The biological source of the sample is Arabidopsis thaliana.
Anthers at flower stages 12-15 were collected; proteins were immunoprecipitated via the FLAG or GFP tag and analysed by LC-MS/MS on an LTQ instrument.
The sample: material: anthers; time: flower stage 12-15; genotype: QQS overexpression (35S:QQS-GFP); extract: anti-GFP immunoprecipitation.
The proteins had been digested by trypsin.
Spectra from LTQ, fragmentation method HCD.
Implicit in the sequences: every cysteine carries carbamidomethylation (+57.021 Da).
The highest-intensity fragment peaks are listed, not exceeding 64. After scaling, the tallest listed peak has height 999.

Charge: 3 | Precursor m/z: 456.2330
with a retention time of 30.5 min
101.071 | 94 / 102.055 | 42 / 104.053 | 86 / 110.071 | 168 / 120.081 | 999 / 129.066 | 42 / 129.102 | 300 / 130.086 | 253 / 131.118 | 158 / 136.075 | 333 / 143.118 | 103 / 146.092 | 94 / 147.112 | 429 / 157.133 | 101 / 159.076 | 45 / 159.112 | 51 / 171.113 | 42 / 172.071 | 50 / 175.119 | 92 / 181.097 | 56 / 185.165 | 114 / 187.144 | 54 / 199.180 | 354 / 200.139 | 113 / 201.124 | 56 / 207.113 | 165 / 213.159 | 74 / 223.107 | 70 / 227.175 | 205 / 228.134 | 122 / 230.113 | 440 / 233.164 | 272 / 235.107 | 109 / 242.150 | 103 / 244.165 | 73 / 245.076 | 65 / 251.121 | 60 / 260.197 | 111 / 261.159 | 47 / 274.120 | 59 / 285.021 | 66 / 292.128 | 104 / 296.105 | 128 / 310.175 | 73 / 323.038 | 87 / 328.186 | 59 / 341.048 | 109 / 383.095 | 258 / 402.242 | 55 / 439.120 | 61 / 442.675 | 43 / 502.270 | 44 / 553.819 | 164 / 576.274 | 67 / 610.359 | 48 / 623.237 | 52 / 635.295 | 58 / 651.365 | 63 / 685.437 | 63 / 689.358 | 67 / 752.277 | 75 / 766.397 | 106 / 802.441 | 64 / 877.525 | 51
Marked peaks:
101.07: immonium Q
102.06: immonium E
110.07: immonium H
129.10: y1-H2O
130.09: y1-NH3
136.08: immonium Y
147.11: y1
274.12: b2
310.18: y2
576.27: y4
689.36: y5
802.44: y6
Plausible peptides:
#1 LCYQILHEYK (confidence 0.99)
Molecular formula: C63H95N15O17S
Backbone bonds with an ion: 6 of 9
Order taken from the database: L1-C2, Y3-Q4, H7-E8